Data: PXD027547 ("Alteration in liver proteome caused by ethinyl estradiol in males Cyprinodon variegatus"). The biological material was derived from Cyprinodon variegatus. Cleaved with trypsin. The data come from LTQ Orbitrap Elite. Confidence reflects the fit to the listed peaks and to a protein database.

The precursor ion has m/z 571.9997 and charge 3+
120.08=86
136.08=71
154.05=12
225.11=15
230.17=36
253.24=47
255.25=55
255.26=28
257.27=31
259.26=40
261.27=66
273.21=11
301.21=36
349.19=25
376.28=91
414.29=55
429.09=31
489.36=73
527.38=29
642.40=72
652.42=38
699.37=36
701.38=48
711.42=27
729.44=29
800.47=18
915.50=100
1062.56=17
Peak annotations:
* 120.08 = F immonium
* 136.08 = Y immonium
* 230.17 = intact tag
* 273.21 = a1
* 301.21 = b1
* 376.28 = y1
* 414.29 = b2
* 489.36 = y2
* 527.38 = b3
* 642.40 = b4
* 652.42 = y3
* 711.42 = b5-18
* 729.44 = b5
* 800.47 = b6
* 915.50 = b7
* 1062.56 = b8
What it could be:
- (tmt)-ALLDSADFYIK(tmt)	0.99
Precursor mass error: +1.1 ppm
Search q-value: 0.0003
Protein: Formimidoyltransferase-cyclodeaminase (A0A3Q2GP33)
Neutral mass: 1712.977 Da
Order not fixed by the main ion series: none